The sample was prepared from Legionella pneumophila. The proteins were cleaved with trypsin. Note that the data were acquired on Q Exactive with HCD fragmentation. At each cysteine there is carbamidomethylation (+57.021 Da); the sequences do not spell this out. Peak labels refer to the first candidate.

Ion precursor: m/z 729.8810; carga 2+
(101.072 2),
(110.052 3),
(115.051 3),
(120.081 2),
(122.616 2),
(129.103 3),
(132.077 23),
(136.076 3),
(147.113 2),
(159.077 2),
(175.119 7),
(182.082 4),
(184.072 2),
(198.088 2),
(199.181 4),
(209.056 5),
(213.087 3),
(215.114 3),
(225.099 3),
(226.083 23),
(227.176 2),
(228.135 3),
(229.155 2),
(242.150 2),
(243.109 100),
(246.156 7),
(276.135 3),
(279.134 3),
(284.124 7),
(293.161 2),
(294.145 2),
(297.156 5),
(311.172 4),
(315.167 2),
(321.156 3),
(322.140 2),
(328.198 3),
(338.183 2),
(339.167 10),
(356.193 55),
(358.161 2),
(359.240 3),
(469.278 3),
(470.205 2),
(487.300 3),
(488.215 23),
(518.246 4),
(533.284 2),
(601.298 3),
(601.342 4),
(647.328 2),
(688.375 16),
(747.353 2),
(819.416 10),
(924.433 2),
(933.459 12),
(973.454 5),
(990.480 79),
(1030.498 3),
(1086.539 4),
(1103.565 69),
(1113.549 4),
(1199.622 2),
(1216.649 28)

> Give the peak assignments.
101.072 -> immonium Q; 175.119 -> y_1; 199.181 -> internal II-28; 215.114 -> a_2; 225.099 -> b_2-18; 226.083 -> b_2-17; 227.176 -> internal II; 242.150 -> internal QI; 243.109 -> b_2; 246.156 -> y_2; 328.198 -> a_3; 338.183 -> b_3-18; 339.167 -> b_3-17; 356.193 -> b_3; 359.240 -> y_3; 469.278 -> b_4; 487.300 -> y_4; 601.342 -> y_5; 688.375 -> y_6; 819.416 -> y_7; 933.459 -> y_8; 973.454 -> y_9-17; 990.480 -> y_9; 1086.539 -> y_10-17; 1103.565 -> y_10; 1199.622 -> y_11-17; 1216.649 -> y_11

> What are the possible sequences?
NQIIGNMSNQIAR - 99%

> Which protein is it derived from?
IcmG protein (icmG, Q6QG00), residues 167 to 179; number of other genes with the same peptide: 3.

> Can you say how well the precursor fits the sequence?
The expected m/z is 729.8777, making the error +4.5 ppm.